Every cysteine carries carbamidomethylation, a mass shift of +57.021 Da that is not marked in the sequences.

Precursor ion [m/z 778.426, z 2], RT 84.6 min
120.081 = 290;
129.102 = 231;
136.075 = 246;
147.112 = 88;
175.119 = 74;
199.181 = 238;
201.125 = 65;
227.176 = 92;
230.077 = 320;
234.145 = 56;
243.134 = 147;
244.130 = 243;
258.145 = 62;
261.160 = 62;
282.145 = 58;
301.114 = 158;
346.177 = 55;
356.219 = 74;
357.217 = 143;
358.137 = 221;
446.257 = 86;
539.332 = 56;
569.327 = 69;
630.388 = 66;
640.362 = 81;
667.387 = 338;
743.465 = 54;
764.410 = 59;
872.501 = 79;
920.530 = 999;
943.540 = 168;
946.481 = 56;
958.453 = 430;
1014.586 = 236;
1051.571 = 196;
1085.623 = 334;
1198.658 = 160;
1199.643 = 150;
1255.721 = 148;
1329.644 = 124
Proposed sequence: NDAGLAAAELALAVEK, probability 0.90
Modified residues: none; Theoretical neutral mass: 1554.8253 Da; Explained intensity: 35%; Bond coverage: 11 of 15; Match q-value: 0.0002; Protein match: Ureidoglycolate hydrolase (LOC101246378, A0A3Q7I6V9); Neutral mass: 1554.837 Da
Peaks accounted for: {"129.102": "y1-H2O", "147.112": "y1", "230.077": "b2", "258.145": "y2-H2O", "301.114": "b3", "357.217": "y3-H2O", "358.137": "b4", "446.257": "y4", "630.388": "y6", "743.465": "y7", "872.501": "y8", "943.540": "y9", "1014.586": "y10", "1085.623": "y11", "1255.721": "y13"}

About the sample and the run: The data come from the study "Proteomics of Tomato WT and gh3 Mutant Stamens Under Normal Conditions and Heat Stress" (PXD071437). The material is from Solanum lycopersicum. Conditions of this sample: strain: Micro-Tom; material: stamens from 10 mm floral buds. The protease used was trypsin. Source instrument: Q Exactive.